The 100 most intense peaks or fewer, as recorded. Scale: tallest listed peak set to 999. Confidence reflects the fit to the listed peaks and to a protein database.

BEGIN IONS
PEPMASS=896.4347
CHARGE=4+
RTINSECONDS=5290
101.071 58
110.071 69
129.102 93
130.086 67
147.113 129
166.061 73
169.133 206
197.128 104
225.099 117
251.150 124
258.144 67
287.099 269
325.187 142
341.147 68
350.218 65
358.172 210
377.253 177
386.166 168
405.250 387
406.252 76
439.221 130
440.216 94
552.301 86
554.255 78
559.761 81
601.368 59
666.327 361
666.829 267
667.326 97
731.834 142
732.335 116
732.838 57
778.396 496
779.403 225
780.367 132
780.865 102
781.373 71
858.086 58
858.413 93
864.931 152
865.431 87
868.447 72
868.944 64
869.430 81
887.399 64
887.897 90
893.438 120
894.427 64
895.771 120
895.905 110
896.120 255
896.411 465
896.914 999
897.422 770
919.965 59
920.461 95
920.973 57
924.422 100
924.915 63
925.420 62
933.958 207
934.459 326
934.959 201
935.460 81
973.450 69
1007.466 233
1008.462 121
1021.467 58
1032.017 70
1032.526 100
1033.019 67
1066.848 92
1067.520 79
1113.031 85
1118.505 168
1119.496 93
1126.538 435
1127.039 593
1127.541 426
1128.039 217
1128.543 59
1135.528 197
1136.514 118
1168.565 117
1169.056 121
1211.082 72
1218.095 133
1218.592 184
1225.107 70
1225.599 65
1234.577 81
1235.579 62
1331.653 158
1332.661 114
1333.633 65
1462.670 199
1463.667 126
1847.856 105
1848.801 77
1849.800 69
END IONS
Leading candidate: GDNVPQVN(+0.98)GENTERHAQPPPIPVQNDPELYEK
Confidence in the match: 70%
Could also be: GDNVPQVNGEN(+0.98)TERHAQPPPIPVQNDPELYEK - 15%; GDNVPQ(+0.98)VNGENTERHAQPPPIPVQNDPELYEK - 5%; GDNVPQVNGENTERHAQ(+0.98)PPPIPVQNDPELYEK - 5%
The site of the modification is ambiguous.
From protein: SR-related and CTD-associated factor 8 (SCAF8, Q9UPN6)
Organism: Homo sapiens
Observed mass: 3581.710 Da
What each peak is (top candidate):
1127.04 → b21(2+) M+1
778.40 → y6
1126.54 → b21(2+)
1127.54 → b21(2+) M+2
405.25 → internal PPPI
666.33 → y11(2+)
287.10 → b3
666.83 → y11(2+) M+1
1007.47 → y8
779.40 → y6 M+1
1128.04 → b21(2+) M+3
358.17 → a4
169.13 → internal VP-CO
1135.53 → y9
1118.51 → y9-NH3
386.17 → b4
1331.65 → y11
325.19 → internal VPQ
439.22 → y3
147.11 → y1
1008.46 → y8 M+1
893.44 → y7
1332.66 → y11 M+1
1847.86 → b17
197.13 → internal VP
924.42 → b17(2+)
667.33 → y11(2+) M+2
440.22 → internal PQVN(+0.98)
129.10 → y1-H2O
552.30 → y4
559.76 → y9-NH3(2+)
1234.58 → y10
554.26 → internal PVQND
406.25 → internal PPPI M+1
868.45 → y15(2+)
110.07 → imm H
258.14 → y2-H2O
130.09 → y1-NH3
868.94 → y15(2+) M+1
1235.58 → y10 M+1
601.37 → internal PPPIPV
101.07 → imm Q
858.09 → y22(3+)
1021.47 → b19(2+)

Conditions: The sample was obtained from Homo sapiens. Sample details: method: Q Exactive, LC-MS/MS. Protease for the digest: trypsin. Fragment ions were generated by HCD.